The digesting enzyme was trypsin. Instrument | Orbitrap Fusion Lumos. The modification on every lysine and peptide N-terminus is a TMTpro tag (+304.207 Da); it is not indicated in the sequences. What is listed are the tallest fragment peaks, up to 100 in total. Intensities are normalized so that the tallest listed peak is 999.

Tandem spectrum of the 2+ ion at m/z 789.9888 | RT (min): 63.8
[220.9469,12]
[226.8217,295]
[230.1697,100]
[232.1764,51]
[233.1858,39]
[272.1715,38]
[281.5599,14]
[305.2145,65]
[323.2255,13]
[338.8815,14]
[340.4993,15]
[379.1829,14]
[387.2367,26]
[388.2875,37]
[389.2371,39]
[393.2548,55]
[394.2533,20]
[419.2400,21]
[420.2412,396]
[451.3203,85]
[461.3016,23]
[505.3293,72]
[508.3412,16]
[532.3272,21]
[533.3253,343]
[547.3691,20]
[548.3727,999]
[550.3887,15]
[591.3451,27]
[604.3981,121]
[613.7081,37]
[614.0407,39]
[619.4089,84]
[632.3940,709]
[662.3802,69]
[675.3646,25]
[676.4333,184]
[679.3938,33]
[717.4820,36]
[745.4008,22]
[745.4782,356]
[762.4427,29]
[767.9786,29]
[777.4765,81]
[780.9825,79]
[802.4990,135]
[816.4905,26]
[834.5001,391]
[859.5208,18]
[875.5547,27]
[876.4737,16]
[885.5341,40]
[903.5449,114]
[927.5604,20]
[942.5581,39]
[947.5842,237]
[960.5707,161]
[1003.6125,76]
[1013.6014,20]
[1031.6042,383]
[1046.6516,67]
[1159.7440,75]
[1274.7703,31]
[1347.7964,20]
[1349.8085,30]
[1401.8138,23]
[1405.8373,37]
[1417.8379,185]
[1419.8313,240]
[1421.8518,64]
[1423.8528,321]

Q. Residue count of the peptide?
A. Peptide length = 10 residues.

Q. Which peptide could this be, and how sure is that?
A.
  DLVIGTGAPK (confidence 0.99)

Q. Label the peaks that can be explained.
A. 548.3727 is y2; 632.3940 is b3; 420.2412 is b1; 834.5001 is y6; 1031.6042 is b8; 745.4782 is b4; 533.3253 is b2; 947.5842 is y7; 676.4333 is y4; 960.5707 is b7; 802.4990 is b5; 604.3981 is a3; 903.5449 is b6; 451.3203 is y1; 619.4089 is y3; 777.4765 is y5; 780.9825 is parent-H2O²⁺; 1003.6125 is a8; 1159.7440 is y9; 505.3293 is a2; 1046.6516 is y8; 305.2145 is whole tag; 885.5341 is b6-H2O; 942.5581 is b7-H2O; 717.4820 is a4; 875.5547 is a6; 816.4905 is y6-H2O; 1013.6014 is b8-H2O

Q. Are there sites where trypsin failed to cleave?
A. Zero.

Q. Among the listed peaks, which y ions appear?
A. y1, y2, y3, y4, y5, y6, y7, y8 and y9.

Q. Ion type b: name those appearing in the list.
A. b1, b2, b3, b4, b5, b6, b7 and b8.